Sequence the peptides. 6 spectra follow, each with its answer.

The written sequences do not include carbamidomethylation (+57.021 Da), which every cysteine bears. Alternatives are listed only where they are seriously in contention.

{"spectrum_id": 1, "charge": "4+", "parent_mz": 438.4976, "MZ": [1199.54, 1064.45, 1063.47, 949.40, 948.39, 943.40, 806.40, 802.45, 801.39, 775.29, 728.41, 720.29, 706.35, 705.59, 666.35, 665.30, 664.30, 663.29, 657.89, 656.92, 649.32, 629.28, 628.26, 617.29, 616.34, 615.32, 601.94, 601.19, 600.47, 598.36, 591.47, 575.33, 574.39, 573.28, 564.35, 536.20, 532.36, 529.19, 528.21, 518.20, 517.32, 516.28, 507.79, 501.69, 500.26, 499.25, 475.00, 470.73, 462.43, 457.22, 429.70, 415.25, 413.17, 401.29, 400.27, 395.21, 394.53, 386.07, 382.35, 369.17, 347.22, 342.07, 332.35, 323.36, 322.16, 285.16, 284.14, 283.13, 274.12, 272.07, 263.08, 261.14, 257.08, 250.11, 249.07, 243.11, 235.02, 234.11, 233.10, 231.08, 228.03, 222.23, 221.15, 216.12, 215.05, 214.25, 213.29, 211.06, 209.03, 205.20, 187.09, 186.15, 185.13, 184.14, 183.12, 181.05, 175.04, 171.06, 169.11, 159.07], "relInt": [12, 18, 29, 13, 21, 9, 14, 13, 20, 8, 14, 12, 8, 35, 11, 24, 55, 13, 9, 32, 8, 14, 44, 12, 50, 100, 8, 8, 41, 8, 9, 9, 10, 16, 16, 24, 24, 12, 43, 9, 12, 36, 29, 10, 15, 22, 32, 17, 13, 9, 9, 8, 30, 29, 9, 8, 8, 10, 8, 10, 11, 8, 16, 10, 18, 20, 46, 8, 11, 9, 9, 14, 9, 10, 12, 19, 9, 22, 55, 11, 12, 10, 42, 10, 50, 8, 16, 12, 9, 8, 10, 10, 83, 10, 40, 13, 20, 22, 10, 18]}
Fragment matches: 185.13 is y1, 284.14 is y2, 413.17 is y3, 528.21 is y4, 664.30 is y5, 801.39 is y6, 948.39 is y7, 475.00 is y7++, 1063.47 is y8, 532.36 is y8++, 1199.54 is y9, 600.47 is y9++, 656.92 is y10++, 705.59 is y11++, 342.07 is b3, 395.21 is y3-H2O, 529.19 is y4 isotope, 665.30 is y5 isotope, 802.45 is y6 isotope, 949.40 is y7 isotope, 1064.45 is y8 isotope
Possible identities: {"VIEPLK(+8.01)DFHK(+8.01)DEVR(+10.01)": "99%"}
Modified residues: a heavy SILAC label on K6, a heavy SILAC label on K10 and a heavy SILAC label on R14 | Order not fixed by the main ion series: V1-E3

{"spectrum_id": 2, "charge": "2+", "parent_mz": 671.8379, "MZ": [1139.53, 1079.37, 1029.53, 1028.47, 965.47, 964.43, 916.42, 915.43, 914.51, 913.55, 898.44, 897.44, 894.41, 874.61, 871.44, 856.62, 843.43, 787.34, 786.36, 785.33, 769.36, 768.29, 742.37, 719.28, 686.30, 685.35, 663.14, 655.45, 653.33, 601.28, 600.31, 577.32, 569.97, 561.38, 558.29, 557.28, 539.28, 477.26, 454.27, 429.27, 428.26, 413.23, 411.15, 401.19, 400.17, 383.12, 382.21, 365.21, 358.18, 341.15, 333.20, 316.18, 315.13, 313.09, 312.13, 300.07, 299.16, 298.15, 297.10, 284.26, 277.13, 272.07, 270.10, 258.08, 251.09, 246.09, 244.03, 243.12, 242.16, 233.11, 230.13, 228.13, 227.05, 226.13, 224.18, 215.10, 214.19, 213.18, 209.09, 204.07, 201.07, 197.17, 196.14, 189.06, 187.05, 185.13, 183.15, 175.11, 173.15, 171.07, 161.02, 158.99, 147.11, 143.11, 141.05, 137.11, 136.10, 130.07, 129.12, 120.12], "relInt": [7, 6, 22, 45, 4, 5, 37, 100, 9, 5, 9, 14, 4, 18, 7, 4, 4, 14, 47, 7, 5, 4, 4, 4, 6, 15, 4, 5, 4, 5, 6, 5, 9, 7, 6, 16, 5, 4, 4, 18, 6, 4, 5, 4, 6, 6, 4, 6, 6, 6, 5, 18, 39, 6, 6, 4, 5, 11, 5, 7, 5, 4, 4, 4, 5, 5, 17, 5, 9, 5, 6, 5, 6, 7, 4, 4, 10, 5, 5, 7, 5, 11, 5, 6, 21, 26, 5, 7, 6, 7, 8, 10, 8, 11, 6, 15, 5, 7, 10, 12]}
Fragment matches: 185.13 is y1, 316.18 is y2, 429.27 is y3, 685.35 is y5, 786.36 is y6, 915.43 is y7, 1028.47 is y8, 187.05 is b2, 315.13 is b3, 428.26 is b4, 914.51 is b8, 1139.53 is y9-NH3, 569.97 is y9-H2O++, 297.10 is b3-H2O, 158.99 is a2, 400.17 is a4, 298.15 is y2-H2O or b3-NH3, 557.28 is y4 or b5, 897.44 is y7-H2O or b8-NH3, 686.30 is y5 isotope, 787.34 is y6 isotope, 916.42 is y7 isotope, 1029.53 is y8 isotope
Possible identities: {"ADQIETQQLMR(+10.01)": "99%"}
Modified residues: a heavy SILAC label on R11 | Order not fixed by the main ion series: A1-D2

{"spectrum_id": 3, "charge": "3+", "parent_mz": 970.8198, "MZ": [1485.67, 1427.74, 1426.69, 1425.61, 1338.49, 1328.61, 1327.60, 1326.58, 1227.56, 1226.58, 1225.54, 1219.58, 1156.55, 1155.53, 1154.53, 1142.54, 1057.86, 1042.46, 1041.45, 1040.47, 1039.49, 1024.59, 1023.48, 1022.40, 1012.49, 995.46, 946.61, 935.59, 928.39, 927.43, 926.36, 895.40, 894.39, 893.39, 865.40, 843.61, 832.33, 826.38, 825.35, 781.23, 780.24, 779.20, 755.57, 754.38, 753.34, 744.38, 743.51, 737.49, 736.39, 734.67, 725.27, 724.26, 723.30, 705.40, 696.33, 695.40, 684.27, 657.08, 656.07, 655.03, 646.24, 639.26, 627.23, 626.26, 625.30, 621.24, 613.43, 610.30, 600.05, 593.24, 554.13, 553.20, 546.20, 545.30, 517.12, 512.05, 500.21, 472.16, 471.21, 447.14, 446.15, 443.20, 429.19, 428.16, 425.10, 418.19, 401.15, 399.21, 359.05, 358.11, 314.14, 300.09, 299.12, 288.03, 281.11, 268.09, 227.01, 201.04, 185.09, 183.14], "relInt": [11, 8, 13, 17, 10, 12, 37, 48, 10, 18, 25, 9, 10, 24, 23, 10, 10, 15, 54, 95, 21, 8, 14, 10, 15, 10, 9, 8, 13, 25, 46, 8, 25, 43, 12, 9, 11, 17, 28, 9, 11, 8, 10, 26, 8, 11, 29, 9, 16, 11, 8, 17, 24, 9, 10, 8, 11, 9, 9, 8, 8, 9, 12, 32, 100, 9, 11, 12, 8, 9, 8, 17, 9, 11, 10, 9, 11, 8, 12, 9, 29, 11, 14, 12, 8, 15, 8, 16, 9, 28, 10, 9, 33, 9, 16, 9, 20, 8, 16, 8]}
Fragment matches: 268.09 is y2, 399.21 is y3, 625.30 is y5, 754.38 is y6, 825.35 is y7, 926.36 is y8, 1039.49 is y9, 1154.53 is y10, 1225.54 is y11, 1326.58 is y12, 1425.61 is y13, 288.03 is b3, 425.10 is b4, 553.20 is b5, 610.30 is b6, 723.30 is b7, 780.24 is b8, 893.39 is b9, 1040.47 is b10, 1485.67 is b14, 743.51 is b14++, 843.61 is b16++, 1023.48 is b10-NH3, 865.40 is a9, 1012.49 is a10, 554.13 is b5 isotope, 626.26 is y5 isotope, 755.57 is y6 isotope, 826.38 is y7 isotope, 894.39 is b9 isotope, 927.43 is y8 isotope, 1024.59 is b10-NH3 isotope, 1041.45 is b10 isotope, 1226.58 is y11 isotope, 1327.60 is y12 isotope, 1426.69 is y13 isotope
Possible identities: {"GETHQGIGLFPSNFVTADLTAEPEMIK(+8.01)": "99%"}
Modified residues: a heavy SILAC label on K27 | Order not fixed by the main ion series: G1-T3, P11-F14, P23-E24, I26-K27

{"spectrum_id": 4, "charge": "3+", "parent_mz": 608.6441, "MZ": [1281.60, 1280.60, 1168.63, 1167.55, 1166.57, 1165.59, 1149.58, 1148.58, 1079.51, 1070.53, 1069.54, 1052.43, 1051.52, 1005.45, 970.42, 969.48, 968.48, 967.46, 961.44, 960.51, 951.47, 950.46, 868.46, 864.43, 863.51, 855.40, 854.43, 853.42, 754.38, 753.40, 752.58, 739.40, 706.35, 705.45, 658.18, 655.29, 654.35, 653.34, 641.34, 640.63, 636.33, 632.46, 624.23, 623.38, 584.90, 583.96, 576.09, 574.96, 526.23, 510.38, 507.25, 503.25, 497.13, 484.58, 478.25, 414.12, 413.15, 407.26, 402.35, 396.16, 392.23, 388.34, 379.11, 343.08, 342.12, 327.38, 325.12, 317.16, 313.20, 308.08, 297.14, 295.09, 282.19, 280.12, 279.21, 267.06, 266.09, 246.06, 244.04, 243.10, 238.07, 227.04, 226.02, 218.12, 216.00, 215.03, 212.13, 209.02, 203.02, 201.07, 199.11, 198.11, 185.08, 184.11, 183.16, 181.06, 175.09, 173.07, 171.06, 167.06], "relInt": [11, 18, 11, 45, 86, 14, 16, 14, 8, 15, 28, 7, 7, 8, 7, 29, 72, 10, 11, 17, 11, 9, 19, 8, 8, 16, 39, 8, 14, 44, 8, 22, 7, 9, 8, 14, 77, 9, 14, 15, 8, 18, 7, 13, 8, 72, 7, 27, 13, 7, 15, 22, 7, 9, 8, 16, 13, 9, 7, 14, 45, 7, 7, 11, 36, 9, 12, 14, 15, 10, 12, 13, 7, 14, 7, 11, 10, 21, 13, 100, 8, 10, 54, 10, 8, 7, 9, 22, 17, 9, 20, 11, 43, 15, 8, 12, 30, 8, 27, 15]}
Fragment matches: 185.08 is y1, 392.23 is y3, 507.25 is y4, 654.35 is y5, 753.40 is y6, 854.43 is y7, 968.48 is y8, 1069.54 is y9, 1166.57 is y10, 583.96 is y10++, 1280.60 is y11, 243.10 is b2, 342.12 is b3, 413.15 is b4, 658.18 is b6, 970.42 is b9, 752.58 is b14++, 167.06 is y1-H2O, 636.33 is y5-H2O, 951.47 is y8-NH3, 1051.52 is y9-H2O, 1052.43 is y9-NH3, 1149.58 is y10-NH3, 226.02 is b2-NH3, 325.12 is b3-NH3, 396.16 is b4-NH3, 215.03 is a2, 526.23 is b5-H2O or y9-H2O++, 655.29 is y5 isotope, 754.38 is y6 isotope, 969.48 is y8 isotope, 1070.53 is y9 isotope, 1167.55 is y10 isotope, 1281.60 is y11 isotope
Possible identities: {"NQVAMNPTNTVFDAK(+8.01)R(+10.01)": "99%"}
Modified residues: a heavy SILAC label on K15 and a heavy SILAC label on R16 | Order not fixed by the main ion series: N1-Q2

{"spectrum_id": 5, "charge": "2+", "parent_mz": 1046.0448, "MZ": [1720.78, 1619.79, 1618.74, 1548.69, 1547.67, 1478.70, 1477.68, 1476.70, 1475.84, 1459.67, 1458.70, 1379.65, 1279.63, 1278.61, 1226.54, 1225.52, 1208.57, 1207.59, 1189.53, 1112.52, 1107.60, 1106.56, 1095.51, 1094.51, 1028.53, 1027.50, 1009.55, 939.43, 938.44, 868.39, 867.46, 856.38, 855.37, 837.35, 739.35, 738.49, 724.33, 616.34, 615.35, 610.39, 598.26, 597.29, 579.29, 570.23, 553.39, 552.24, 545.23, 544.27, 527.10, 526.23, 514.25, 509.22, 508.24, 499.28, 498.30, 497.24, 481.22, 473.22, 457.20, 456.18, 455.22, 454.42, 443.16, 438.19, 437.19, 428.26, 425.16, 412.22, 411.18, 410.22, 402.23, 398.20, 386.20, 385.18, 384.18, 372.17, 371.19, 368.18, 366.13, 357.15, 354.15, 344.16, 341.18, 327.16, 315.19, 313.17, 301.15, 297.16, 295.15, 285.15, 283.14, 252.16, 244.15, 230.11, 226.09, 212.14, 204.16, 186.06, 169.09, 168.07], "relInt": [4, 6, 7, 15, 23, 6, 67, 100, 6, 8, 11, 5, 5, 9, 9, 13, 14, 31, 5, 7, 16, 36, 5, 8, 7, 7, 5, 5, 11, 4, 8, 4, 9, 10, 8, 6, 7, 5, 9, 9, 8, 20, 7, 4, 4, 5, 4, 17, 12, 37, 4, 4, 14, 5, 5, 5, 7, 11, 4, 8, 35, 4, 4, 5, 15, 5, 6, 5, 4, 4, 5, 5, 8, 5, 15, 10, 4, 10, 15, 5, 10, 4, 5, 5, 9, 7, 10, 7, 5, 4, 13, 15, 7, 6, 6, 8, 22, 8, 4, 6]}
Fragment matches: 252.16 is y2, 610.39 is y6, 739.35 is y7, 867.46 is y8, 938.44 is y9, 1009.55 is y10, 1106.56 is y11, 1207.59 is y12, 1278.61 is y13, 1379.65 is y14, 1476.70 is y15, 1547.67 is y16, 1618.74 is y17, 230.11 is b3, 301.15 is b4, 372.17 is b5, 473.22 is b6, 544.27 is b7, 615.35 is b8, 1189.53 is y12-H2O, 1458.70 is y15-H2O, 212.14 is b3-H2O, 283.14 is b4-H2O, 354.15 is b5-H2O, 455.22 is b6-H2O, 526.23 is b7-H2O, 597.29 is b8-H2O, 344.16 is a5, 456.18 is b6-H2O isotope, 527.10 is b7-H2O isotope, 545.23 is b7 isotope, 598.26 is b8-H2O isotope, 616.34 is b8 isotope, 868.39 is y8 isotope, 939.43 is y9 isotope, 1107.60 is y11 isotope, 1208.57 is y12 isotope, 1279.63 is y13 isotope, 1477.68 is y15 isotope, 1548.69 is y16 isotope, 1619.79 is y17 isotope
Possible identities: {"AASAATAAPTATPAAQESGTIPK(+8.01)": "99%"}
Modified residues: a heavy SILAC label on K23 | Order not fixed by the main ion series: A1-S3, S18-I21, P22-K23

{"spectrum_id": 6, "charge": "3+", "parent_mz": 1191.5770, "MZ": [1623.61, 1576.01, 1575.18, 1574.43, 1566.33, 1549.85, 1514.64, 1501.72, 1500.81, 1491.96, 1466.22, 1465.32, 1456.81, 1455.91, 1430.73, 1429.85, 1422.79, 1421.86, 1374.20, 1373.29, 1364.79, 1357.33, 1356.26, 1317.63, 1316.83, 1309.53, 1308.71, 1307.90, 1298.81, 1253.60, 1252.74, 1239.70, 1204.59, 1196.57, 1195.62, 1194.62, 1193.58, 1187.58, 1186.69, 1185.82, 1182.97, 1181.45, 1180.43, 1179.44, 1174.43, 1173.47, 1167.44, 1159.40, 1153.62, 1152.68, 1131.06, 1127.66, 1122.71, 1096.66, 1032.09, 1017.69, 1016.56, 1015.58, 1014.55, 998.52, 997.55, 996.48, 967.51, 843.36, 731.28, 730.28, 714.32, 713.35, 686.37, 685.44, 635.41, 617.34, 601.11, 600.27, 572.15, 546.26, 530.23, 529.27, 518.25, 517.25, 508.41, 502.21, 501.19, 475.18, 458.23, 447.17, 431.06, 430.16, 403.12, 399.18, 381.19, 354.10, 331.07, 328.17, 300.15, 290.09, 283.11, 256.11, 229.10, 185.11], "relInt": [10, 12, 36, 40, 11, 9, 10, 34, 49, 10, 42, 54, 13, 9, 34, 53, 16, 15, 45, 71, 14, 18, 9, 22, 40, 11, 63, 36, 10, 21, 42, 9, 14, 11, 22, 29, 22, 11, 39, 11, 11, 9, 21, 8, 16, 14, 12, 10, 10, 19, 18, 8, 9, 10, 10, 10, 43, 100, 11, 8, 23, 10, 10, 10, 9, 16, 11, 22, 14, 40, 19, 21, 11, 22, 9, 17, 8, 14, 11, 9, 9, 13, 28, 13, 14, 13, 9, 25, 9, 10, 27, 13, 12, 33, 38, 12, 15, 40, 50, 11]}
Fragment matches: 381.19 is y3, 517.25 is y4, 685.44 is y6, 1015.58 is y9, 508.41 is y9++, 1152.68 is y10, 967.51 is y16++, 1032.09 is y17++, 1096.66 is y18++, 1549.85 is y26++, 229.10 is b3, 328.17 is b4, 475.18 is b5, 546.26 is b6, 617.34 is b7, 1131.06 is y19-H3PO4++, 1252.74 is y21-H3PO4++, 1316.83 is y22-H3PO4++, 1373.29 is y23-H3PO4++, 1429.85 is y24-H3PO4++, 1465.32 is y25-H3PO4++, 1500.81 is y26-H3PO4++, 1574.43 is y27-H3PO4++, 458.23 is b5-NH3, 529.27 is b6-NH3, 600.27 is b7-NH3, 713.35 is b8-NH3, 518.25 is a6, 1185.82 is p-H2O+++, 601.11 is b7-NH3 isotope, 686.37 is y6 isotope, 714.32 is b8-NH3 isotope, 1016.56 is y9 isotope, 1153.62 is y10 isotope
Possible identities: {"GGNVFAALIQDQS(+79.97)EEEEEEEK(+8.01)HPPK(+8.01)PAK(+8.01)PEK(+8.01)": "99%"}
Modified residues: phosphorylation on S13, a heavy SILAC label on K21, a heavy SILAC label on K25, a heavy SILAC label on K28 and a heavy SILAC label on K31 | Order not fixed by the main ion series: G1-N3, L8-S13, E16-K21, P23-K25, P26-A27, P29-K31

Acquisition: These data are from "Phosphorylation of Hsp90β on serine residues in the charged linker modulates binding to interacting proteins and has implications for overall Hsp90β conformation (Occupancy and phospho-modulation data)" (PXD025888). Sample: Homo sapiens. Tandem mass spectra were obtained on Orbitrap Fusion. Expect fragment mass errors of up to 0.5 m/z.